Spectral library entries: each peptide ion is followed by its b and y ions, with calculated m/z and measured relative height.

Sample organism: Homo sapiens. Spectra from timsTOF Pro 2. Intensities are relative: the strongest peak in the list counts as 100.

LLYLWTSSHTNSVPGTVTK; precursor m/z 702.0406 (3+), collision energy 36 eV
227.18	27	b2+
347.23	19	y3+
390.24	31	b3+
448.28	19	y4+
503.32	27	b4+
570.80	27	y11++
601.81	25	b10++
602.35	74	y6+
614.32	24	y12++
657.84	26	y13++
658.84	21	b11++
689.40	21	b5+
701.42	30	y7+
702.35	29	b12++
708.36	100	y14++
788.45	28	y8+
790.45	18	b6+
801.40	96	y15++
857.94	45	y16++
877.48	12	b7+
879.45	23	b16++
902.49	16	y9+
939.47	92	y17++
996.02	21	y18++
1003.54	22	y10+
1101.57	15	b9+
1140.60	17	y11+
1202.62	15	b10+
1227.63	14	y12+
1314.66	19	y13+
1316.66	7	b11+
1415.71	18	y14+

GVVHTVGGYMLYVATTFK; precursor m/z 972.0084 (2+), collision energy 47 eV
294.18	12	y2+
393.22	70	b4+
395.23	64	y3+
494.27	87	b5+
496.28	43	y4+
567.31	70	y5+
593.34	48	b6+
650.36	51	b7+
666.38	31	y6+
707.38	100	b8+
829.45	32	y7+
870.45	32	b9+
1001.49	49	b10+
1073.57	37	y9+
1236.63	41	y10+
1277.63	28	b12+
1293.65	34	y11+
1350.68	29	y12+
1449.74	22	y13+
1550.79	54	y14+

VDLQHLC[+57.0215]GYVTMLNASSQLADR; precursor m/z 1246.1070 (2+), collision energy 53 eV
593.30	49	b5+
689.36	9	y6+
706.39	68	b6+
961.47	100	y9+
1086.50	41	b9+

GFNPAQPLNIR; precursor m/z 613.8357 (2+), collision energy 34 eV
288.20	37	y2+
319.14	43	b3+
402.25	52	y3+
416.19	24	b4+
487.23	5	b5+
612.38	86	y5+
615.29	54	b6+
740.44	75	y6+
811.48	40	y7+
825.43	19	b8+
908.53	100	y8+
939.47	34	b9+
1022.57	26	y9+

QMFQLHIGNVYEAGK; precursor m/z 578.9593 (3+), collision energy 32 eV
393.19	59	b6++
404.21	40	y4+
535.23	54	b4+
544.28	52	y10++
567.28	48	y5+
648.32	52	b5+
666.33	41	b11++
666.35	21	y6+
738.39	100	y13++
780.39	62	y7+
785.38	39	b6+
837.41	47	y8+
950.49	35	y9+
955.48	49	b8+
1087.55	28	y10+

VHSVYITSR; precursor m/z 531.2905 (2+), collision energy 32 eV
324.17	30	b3+
476.28	15	y4+
639.35	64	y5+
738.41	26	y6+
825.45	100	y7+
962.51	14	y8+

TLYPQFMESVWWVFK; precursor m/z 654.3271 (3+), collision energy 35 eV
294.18	59	y2+
378.20	45	b3+
383.21	82	y5++
393.25	43	y3+
475.26	68	b4+
579.33	20	y4+
603.31	31	b5+
750.38	56	b6+
765.41	100	y5+
792.39	57	y12++
864.48	69	y6+
881.42	40	b7+
930.46	35	y14++
951.51	40	y7+
1010.47	44	b8+
1080.55	54	y8+
1097.50	43	b9+
1196.57	20	b10+
1211.59	30	y9+
1358.66	20	y10+

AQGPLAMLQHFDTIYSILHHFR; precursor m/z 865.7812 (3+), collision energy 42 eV
322.19	45	y2+
355.20	73	y5++
467.26	35	b5+
536.79	49	y8++
538.30	33	b6+
596.31	100	y4+
669.34	46	b7+
701.37	51	y11++
709.39	70	y5+
762.39	49	b14++
774.90	45	y12++
782.42	14	b8+
822.47	29	y6+
843.43	84	y13++
843.92	55	b15++
907.46	52	y14++
909.51	64	y7+
910.48	28	b9+
964.00	45	y15++
1029.52	87	y16++
1047.54	38	b10+
1065.04	36	y17++
1072.57	44	y8+
1137.58	24	b20++
1170.11	92	y19++
1185.65	25	y9+
1194.61	22	b11+
1198.62	58	y20++
1211.11	24	b21++
1286.70	25	y10+
1309.64	20	b12+
1401.73	45	y11+

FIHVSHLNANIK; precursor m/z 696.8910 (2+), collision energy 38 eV
398.22	57	b3+
445.28	69	y4+
497.29	20	b4+
559.32	20	y5+
584.32	38	b5+
672.40	71	y6+
721.38	25	b6+
809.46	96	y7+
834.46	27	b7+
896.49	100	y8+
995.56	31	y9+
1019.54	40	b9+
1132.62	42	y10+
1133.59	31	b10+
1245.71	5	y11+
1246.67	55	b11+

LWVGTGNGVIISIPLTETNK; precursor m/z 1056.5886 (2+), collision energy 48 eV
261.16	13	y2+
300.17	21	b2+
362.20	26	y3+
399.24	21	b3+
456.26	17	b4+
491.25	22	y4+
557.31	15	b5+
592.29	16	y5+
614.33	25	b6+
705.38	19	y6+
728.37	11	b7+
785.39	18	b8+
802.43	100	y7+
884.46	20	b9+
915.51	6	y8+
997.55	12	b10+
1002.55	23	y9+
1110.63	16	b11+
1115.63	12	y10+
1197.66	14	b12+
1228.71	18	y11+
1310.75	12	b13+
1327.78	8	y12+
1384.80	15	y13+

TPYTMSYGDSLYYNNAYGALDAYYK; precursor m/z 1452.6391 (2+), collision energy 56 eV
463.22	82	b4+
473.24	82	y3+
544.28	77	y4+
594.26	35	b5+
659.30	57	y5+
772.39	70	y6+
844.35	10	b7+
900.45	55	y8+
1016.40	100	b9+
1063.51	26	y9+
1103.44	40	b10+
1688.76	44	y14+